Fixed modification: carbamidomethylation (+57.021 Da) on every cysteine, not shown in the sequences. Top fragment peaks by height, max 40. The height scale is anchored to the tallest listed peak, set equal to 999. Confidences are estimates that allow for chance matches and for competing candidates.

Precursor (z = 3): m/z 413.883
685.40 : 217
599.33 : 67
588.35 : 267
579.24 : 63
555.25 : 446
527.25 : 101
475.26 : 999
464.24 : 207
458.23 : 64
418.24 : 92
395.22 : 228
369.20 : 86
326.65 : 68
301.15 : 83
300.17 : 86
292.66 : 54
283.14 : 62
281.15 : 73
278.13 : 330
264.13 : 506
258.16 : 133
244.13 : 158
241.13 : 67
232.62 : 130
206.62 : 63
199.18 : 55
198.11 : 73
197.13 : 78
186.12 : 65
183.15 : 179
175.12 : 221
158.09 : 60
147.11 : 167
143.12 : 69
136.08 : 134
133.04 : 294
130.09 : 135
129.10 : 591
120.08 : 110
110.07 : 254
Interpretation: TRHCPLGGSVR, 99%
Modified residues: only the fixed ones | Molecular formula: C50H86N20O15S | Explained intensity: 58% | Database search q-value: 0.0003 | Protein match: Retinal guanylyl cyclase 1 (GUCY2D, P55203) | Protein's organism: Bos taurus | Specificity: one end was not made by the enzyme | Stretches of unproven order: T1-R2, G8-V10
Peak labels: 110.07 (Imm-H); 133.04 (Imm-C(cam)); 158.09 (y1-NH3); 175.12 (y1); 198.11 (b3^2+); 241.13 (b2-NH3); 244.13 (int. GSV); 258.16 (b2); 278.13 (b4^2+); 301.15 (int. GGSV); 326.65 (b5^2+); 395.22 (b3); 418.24 (y4); 458.23 (y5-NH3); 475.26 (y5); 527.25 (a4); 555.25 (b4); 588.35 (y6); 685.40 (y7)

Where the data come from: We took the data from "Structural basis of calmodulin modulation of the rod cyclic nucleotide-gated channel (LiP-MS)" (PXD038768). Organism: Bos taurus. Conditions of this sample: material: rod outer segment membranes. Digestion was done with trypsin. Instrument used: Orbitrap Exploris 480. Fragmentation used: HCD.